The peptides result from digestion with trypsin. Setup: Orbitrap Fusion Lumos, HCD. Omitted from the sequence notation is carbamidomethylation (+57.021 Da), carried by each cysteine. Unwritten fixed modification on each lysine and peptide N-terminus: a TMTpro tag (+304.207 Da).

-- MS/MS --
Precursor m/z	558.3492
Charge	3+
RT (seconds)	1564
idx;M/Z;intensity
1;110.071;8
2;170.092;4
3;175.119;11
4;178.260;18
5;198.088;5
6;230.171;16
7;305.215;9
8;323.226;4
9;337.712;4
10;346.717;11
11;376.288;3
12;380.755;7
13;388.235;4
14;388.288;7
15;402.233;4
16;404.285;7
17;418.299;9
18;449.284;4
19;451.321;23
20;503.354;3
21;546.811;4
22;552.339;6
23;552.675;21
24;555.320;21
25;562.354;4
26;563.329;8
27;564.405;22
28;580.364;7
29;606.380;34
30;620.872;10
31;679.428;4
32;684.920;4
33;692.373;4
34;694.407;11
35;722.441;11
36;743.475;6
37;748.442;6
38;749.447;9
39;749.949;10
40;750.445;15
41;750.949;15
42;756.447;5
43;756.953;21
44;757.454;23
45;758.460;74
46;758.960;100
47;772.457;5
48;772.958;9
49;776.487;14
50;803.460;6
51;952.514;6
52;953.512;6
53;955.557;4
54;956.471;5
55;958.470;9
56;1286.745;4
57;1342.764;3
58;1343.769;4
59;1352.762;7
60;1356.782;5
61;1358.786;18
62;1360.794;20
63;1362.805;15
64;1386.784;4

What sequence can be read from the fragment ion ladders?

The uncharged mass of the precursor at m/z 558.3492 (3+) is 1672.026 Da.

For the y series, read from the C-terminus and start from water plus a proton (19.018):
y1 451.321: +432.303 = K(+304.21)
y2 564.405: +113.084 = L/I
y3 679.428: +115.023 = D
y4 776.487: +97.059 = P
Between the last y ion and the whole peptide (MH+): 896.55 = possibly C(+57.02) + K(+304.21), after taking off the terminal +304.21

b ions in order from the N-terminus, measured from a proton (1.007):
b1 404.285: +403.278 = V with the terminal +304.21
b2 503.354: +99.069 = V

Joining the ladders at b 503.354 and y 776.487: 394.20 = a gap, not read here

Partial sequence: VV[gap 394.20]PDLK. Mass does not tell L from I, so L stands for either.

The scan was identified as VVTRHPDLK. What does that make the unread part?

- TRH: calculated 394.208, observed 394.20
Peptide mass: 1672.028 Da (calculated).

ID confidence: 99%
Matched peaks: 451.321 y1, 564.405 y2, 555.320 b7++, 552.675 parent-NH3+++, 776.487 y4, 305.215 tag ion, 110.071 imm(H), 380.755 b4++, 404.285 b1, 743.475 b4-NH3, 679.428 y3, 546.811 b7-NH3++, 449.284 b5++, 503.354 b2, 376.288 a1